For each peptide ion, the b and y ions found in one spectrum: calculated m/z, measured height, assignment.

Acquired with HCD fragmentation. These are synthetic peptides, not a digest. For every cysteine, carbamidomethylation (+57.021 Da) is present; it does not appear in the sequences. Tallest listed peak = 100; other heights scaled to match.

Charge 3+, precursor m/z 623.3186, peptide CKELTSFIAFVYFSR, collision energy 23
572.2827, 100 [y4]
818.4196, 92 [y6]
889.4567, 84 [y7]
671.3511, 73 [y5]
866.4077, 63 [b7]
525.7681, 52 [b9^2]
490.2495, 43 [b8^2]
1050.5288, 30 [b9]
433.7075, 29 [b7^2]
409.2194, 28 [y3]
409.7134, 21 [y6^2]
979.4918, 20 [b8]
599.3022, 20 [b10^2]
262.1510, 9 [y2]
1002.5407, 9 [y8]
175.1190, 5 [y1]
501.7740, 5 [y8^2]
445.2320, 4 [y7^2]

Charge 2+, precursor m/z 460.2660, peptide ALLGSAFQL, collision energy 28
132.1019, 100 [y1]
185.1284, 92 [b2]
513.3031, 47 [b6]
260.1605, 32 [y2]
442.2660, 15 [b5]

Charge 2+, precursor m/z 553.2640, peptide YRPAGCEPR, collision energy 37
272.1717, 100 [y2]
786.3563, 78 [y7]
834.3563, 42 [b7]
320.1717, 27 [b2]
175.1190, 15 [y1]
393.6818, 15 [y7^2]
618.2664, 9 [y5]
689.3035, 8 [y6]
705.3137, 6 [b6]
545.2831, 3 [b5]
471.7323, 3 [y8^2]
931.4091, 2 [b8]
488.2616, 1 [b4]
353.1605, 1 [b6^2]
561.2449, 1 [y4]
401.2143, 1 [y3]
417.6818, 1 [b7^2]

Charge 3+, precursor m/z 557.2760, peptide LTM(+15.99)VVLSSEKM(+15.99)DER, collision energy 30
304.1616, 100 [y2]
654.8268, 99 [y11^2]
728.3445, 92 [y12^2]
605.2926, 65 [y10^2]
555.7584, 60 [y9^2]
778.8683, 51 [y13^2]
215.1390, 42 [b2]
997.4255, 40 [y8]
1110.5095, 27 [y9]
499.2164, 27 [y8^2]
175.1190, 23 [y1]
910.3935, 17 [y7]
461.2428, 17 [b4]
694.3188, 16 [y5]
1209.5780, 12 [y10]
566.2239, 11 [y4]
362.1744, 10 [b3]
455.7004, 8 [y7^2]
823.3615, 7 [y6]
347.6631, 7 [y5^2]
560.3112, 6 [b5]
419.1885, 2 [y3]

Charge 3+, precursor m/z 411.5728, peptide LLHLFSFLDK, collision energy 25
375.2238, 100 [y3]
560.3135, 93 [y9^2]
609.3243, 89 [y5]
522.2922, 84 [y4]
262.1397, 61 [y2]
364.2343, 61 [b3]
503.7715, 54 [y8^2]
869.4767, 41 [y7]
711.4188, 31 [b6]
147.1128, 30 [y1]
756.3926, 29 [y6]
477.3184, 25 [b4]
624.3868, 15 [b5]
261.6497, 15 [y4^2]
188.1155, 14 [y3^2]

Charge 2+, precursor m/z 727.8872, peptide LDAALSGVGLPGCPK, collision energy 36
558.2704, 100 [y5]
300.1554, 42 [b3]
229.1183, 31 [b2]
728.3760, 21 [y7]
244.1656, 19 [y2]
971.4979, 17 [y10]
371.1925, 16 [b4]
884.4658, 11 [y9]
404.1962, 10 [y3]
671.3452, 6 [y14^2]
671.3545, 6 [y6]
827.4444, 5 [y8]
1084.5819, 5 [y11]
461.2177, 4 [y4]
147.1128, 3 [y1]
1155.6190, 1 [y12]
484.2766, 1 [b5]
571.3086, 1 [b6]
628.3301, 1 [b7]
784.4199, 1 [b9]
1226.6561, 1 [y13]
1341.6831, 1 [y14]

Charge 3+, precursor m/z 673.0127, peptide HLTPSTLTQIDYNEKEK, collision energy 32
925.4261, 100 [y7]
637.3304, 63 [b6]
1038.5103, 61 [y8]
251.1503, 60 [b2]
750.4145, 43 [b7]
833.4202, 39 [y14^2]
810.3992, 39 [y6]
352.1979, 34 [b3]
426.2347, 25 [b8^2]
979.5208, 25 [b9]
883.9440, 20 [y15^2]
1166.5688, 20 [y9]
647.3359, 20 [y5]
1267.6165, 19 [y10]
404.2504, 17 [y3]
851.4622, 15 [b8]
634.3119, 14 [y10^2]
519.7587, 11 [y8^2]
536.2827, 10 [b5]
533.2930, 10 [y4]
405.7032, 9 [y6^2]
147.1128, 8 [y1]
276.1554, 8 [y2]
375.7109, 7 [b7^2]
1207.6317, 6 [b11]
463.2167, 5 [y7^2]
583.7880, 2 [y9^2]
1380.7006, 2 [y11]
741.3777, 2 [y12^2]
784.8937, 2 [y13^2]
546.8060, 1 [b10^2]
490.2640, 1 [b9^2]

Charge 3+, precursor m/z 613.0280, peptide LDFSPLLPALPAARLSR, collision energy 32
687.9326, 100 [y13^2]
526.3222, 68 [y10^2]
731.4487, 29 [y14^2]
582.8642, 22 [y11^2]
804.9828, 19 [y15^2]
229.1183, 15 [b2]
639.4062, 10 [y12^2]
862.4963, 10 [y16^2]
1051.6371, 7 [y10]
376.1867, 6 [b3]
770.4631, 4 [y7]
463.2187, 3 [b4]
175.1190, 2 [y1]
531.3362, 2 [y4]
560.2715, 1 [b5]
385.7352, 1 [y7^2]
477.7958, 1 [y9^2]
673.3555, 1 [b6]
786.4396, 1 [b7]
442.2773, 1 [y8^2]
883.5472, 1 [y8]
1164.7212, 1 [y11]

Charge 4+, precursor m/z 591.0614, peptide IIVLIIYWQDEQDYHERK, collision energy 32
227.1754, 100 [b2]
326.2438, 87 [b3]
439.3279, 87 [b4]
767.3395, 70 [y11^2]
552.4119, 60 [b5]
610.2706, 52 [y9^2]
674.2998, 52 [y10^2]
848.8712, 43 [y12^2]
732.3787, 32 [y5]
147.1128, 28 [y1]
569.3154, 25 [y4]
905.4132, 18 [y13^2]
1219.5338, 18 [y9]
665.4960, 17 [b6]
847.4057, 17 [y6]
303.2139, 16 [y2]
432.2565, 15 [y3]
552.7571, 14 [y8^2]
975.4643, 13 [y7]
1104.5068, 12 [y8]
366.6930, 9 [y5^2]
961.9552, 5 [y14^2]
488.2358, 5 [y7^2]
1347.5924, 5 [y10]

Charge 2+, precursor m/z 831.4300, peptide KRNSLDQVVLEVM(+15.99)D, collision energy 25
281.0802, 100 [y2]
691.3936, 78 [b12^2]
380.1486, 69 [y3]
641.8593, 66 [b11^2]
764.9113, 65 [b13^2]
1040.5847, 42 [b9]
622.2753, 34 [y5]
714.3893, 34 [b6]
1153.6688, 33 [b10]
941.5163, 28 [b8]
1282.7114, 25 [b11]
721.3437, 17 [y6]
520.7960, 16 [b9^2]
509.1912, 16 [y4]
577.3380, 14 [b10^2]
842.4479, 12 [b7]
1381.7798, 12 [b12]
948.4706, 9 [y8]
471.2618, 7 [b8^2]
599.3624, 6 [b5]
820.4121, 5 [y7]
1063.4976, 4 [y9]
285.2033, 3 [b2]
486.2783, 2 [b4]
134.0448, 1 [y1]